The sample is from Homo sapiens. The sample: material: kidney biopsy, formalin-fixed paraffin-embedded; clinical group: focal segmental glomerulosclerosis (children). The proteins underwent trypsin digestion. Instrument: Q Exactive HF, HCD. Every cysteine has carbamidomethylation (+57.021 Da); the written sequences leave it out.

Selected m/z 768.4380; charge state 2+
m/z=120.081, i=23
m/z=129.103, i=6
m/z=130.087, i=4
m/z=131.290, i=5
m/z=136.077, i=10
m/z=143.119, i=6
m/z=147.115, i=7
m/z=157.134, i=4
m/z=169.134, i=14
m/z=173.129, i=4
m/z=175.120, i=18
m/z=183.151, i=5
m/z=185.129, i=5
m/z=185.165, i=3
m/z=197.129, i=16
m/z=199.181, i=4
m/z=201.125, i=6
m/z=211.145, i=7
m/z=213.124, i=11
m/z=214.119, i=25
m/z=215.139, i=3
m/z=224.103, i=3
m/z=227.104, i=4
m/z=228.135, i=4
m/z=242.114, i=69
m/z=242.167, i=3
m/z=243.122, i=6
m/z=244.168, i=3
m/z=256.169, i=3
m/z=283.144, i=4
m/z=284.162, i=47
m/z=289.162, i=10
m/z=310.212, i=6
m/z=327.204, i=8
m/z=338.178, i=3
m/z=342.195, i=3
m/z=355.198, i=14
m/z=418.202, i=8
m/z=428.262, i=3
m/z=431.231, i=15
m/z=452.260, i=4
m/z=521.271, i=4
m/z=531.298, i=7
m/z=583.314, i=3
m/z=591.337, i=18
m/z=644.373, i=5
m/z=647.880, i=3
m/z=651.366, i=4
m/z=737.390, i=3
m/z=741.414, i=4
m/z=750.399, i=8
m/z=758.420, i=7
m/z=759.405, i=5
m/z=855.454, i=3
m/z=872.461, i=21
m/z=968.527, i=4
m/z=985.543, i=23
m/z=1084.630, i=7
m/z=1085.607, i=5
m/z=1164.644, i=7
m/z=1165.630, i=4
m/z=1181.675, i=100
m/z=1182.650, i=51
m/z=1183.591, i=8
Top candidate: (+27.99)-NVLPVLNNLLENR [0.85]; else anything else [0.15]
Modified residues: formylation on the N-terminus
Molecular formula: C67H114N20O21
Error: +9.6 ppm
Intensity explained: 57%
Backbone bonds with an ion: 10 of 12
Precursor neutral mass: 1534.861 Da
Residues whose order the peaks leave open: N1-V2, P4-V5
Ions assigned:
y1 175.120
y2 289.162
y3 418.202
y4 531.298
y5 644.373
y6 758.420
y7 872.461
y8 985.543
y10 1181.675
y10 2+ 591.337
y11 2+ 647.880
b2 242.114
b3 355.198
y8-NH3 968.527
y10-NH3 1164.644
b2-H2O 224.103
b3-NH3 338.178
a2 214.119
a3 327.204
PV-CO internal 169.134
LP-CO internal 183.151
PV internal 197.129
LP internal 211.145
LN internal 228.135
VLP internal 310.212